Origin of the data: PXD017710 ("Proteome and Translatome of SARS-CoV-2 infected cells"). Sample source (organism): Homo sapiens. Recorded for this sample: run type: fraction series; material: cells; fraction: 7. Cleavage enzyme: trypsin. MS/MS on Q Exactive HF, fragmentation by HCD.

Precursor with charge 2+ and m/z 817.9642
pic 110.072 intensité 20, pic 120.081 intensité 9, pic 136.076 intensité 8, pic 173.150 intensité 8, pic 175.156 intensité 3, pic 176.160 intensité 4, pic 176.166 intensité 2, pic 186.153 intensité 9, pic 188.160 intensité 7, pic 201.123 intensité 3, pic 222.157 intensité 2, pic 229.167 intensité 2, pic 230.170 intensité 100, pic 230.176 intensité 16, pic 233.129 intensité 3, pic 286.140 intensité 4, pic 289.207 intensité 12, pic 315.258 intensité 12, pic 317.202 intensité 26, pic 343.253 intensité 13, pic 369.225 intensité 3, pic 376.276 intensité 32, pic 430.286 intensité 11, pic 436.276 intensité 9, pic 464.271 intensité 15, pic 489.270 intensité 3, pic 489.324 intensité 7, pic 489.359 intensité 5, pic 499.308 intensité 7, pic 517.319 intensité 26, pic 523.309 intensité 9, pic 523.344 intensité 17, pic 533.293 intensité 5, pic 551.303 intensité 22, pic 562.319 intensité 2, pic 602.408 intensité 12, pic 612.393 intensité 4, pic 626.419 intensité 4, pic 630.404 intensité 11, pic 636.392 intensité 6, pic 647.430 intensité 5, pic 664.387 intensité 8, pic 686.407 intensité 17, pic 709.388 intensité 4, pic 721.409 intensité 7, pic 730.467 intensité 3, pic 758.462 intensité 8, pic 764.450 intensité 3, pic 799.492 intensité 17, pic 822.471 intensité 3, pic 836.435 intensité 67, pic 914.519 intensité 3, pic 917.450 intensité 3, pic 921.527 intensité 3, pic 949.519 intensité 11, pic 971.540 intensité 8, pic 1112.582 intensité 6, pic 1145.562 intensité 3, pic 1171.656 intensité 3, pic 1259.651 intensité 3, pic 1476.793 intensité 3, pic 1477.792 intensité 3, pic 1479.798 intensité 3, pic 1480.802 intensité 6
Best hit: [TMT6plex]-SFSLGDIYFK[TMT6plex]
Assignment confidence: 0.99
Elemental formula: C73[13C]8H121N13[15N]2O20
Backbone bonds with an ion: 9 of 9
Species: Homo sapiens
Order taken from the database: none
Assigned peaks:
pic 110.072 intensité 20 ?, pic 120.081 intensité 9 F immonium, pic 136.076 intensité 8 Y immonium, pic 173.150 intensité 8 ?, pic 175.156 intensité 3 ?, pic 176.160 intensité 4 ?, pic 176.166 intensité 2 ?, pic 186.153 intensité 9 ?, pic 188.160 intensité 7 ?, pic 201.123 intensité 3 internal SL, pic 222.157 intensité 2 ?, pic 229.167 intensité 2 ?, pic 230.170 intensité 100 intact tag, pic 230.176 intensité 16 ?, pic 233.129 intensité 3 ?, pic 286.140 intensité 4 internal LGD, pic 289.207 intensité 12 a1, pic 315.258 intensité 12 ?, pic 317.202 intensité 26 b1, pic 343.253 intensité 13 ?, pic 369.225 intensité 3 ?, pic 376.276 intensité 32 y1, pic 430.286 intensité 11 ?, pic 436.276 intensité 9 a2, pic 464.271 intensité 15 b2, pic 489.270 intensité 3 ?, pic 489.324 intensité 7 ?, pic 489.359 intensité 5 ?, pic 499.308 intensité 7 ?, pic 517.319 intensité 26 ?, pic 523.309 intensité 9 a3, pic 523.344 intensité 17 y2, pic 533.293 intensité 5 b3-H2O, pic 551.303 intensité 22 b3, pic 562.319 intensité 2 ?, pic 602.408 intensité 12 ?, pic 612.393 intensité 4 ?, pic 626.419 intensité 4 ?, pic 630.404 intensité 11 ?, pic 636.392 intensité 6 a4, pic 647.430 intensité 5 ?, pic 664.387 intensité 8 b4, pic 686.407 intensité 17 y3, pic 709.388 intensité 4 ?, pic 721.409 intensité 7 b5, pic 730.467 intensité 3 ?, pic 758.462 intensité 8 ?, pic 764.450 intensité 3 ?, pic 799.492 intensité 17 y4, pic 822.471 intensité 3 ?, pic 836.435 intensité 67 b6, pic 914.519 intensité 3 y5, pic 917.450 intensité 3 ?, pic 921.527 intensité 3 a7, pic 949.519 intensité 11 b7, pic 971.540 intensité 8 y6, pic 1112.582 intensité 6 b8, pic 1145.562 intensité 3 ?, pic 1171.656 intensité 3 y8, pic 1259.651 intensité 3 b9, pic 1476.793 intensité 3 ?, pic 1477.792 intensité 3 ?, pic 1479.798 intensité 3 ?, pic 1480.802 intensité 6 ?